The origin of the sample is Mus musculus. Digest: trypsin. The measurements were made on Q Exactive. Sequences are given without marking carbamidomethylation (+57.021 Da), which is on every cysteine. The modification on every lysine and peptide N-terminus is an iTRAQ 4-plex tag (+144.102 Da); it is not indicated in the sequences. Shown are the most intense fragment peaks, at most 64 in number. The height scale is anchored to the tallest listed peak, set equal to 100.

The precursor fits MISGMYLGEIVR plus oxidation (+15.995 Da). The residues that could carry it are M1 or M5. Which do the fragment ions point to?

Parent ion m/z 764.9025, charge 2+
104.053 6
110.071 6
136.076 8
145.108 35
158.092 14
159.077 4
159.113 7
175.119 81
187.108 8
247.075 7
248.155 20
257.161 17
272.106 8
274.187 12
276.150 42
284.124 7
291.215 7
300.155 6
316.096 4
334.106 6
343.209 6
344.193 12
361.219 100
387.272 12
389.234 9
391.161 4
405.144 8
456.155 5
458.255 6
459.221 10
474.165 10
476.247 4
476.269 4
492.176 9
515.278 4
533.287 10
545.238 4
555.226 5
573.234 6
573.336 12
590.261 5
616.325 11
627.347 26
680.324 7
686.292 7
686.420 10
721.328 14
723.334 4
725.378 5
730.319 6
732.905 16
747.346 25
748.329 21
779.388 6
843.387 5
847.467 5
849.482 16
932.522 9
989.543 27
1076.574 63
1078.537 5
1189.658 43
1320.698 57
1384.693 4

Putting the modification on M5 matches b1 at 276.150, b2 at 389.234 and b4 at 533.287; putting it on M1 does not. The residue carrying it is M5: MISGM(ox)YLGEIVR.

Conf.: 0.99
Fragment assignments: 175.119 y1, 274.187 y2, 387.272 y3, 573.336 y5, 686.420 y6, 849.482 y7, 276.150 b1, 389.234 b2, 476.269 b3, 533.287 b4, 680.324 b5, 843.387 b6, 158.092 y1-NH3, 257.161 y2-NH3, 932.522 y8-CH4SO, 989.543 y9-CH4SO, 1076.574 y10-CH4SO, 1189.658 y11-CH4SO, 458.255 b3-H2O, 515.278 b4-H2O, 616.325 b5-CH4SO, 779.388 b6-CH4SO, 1078.537 b9-CH4SO, 248.155 a1, 732.905 precursor-CH4SO^2, 300.155 int. LGE, 104.053 Imm-M, 136.076 Imm-Y, 145.108 intact tag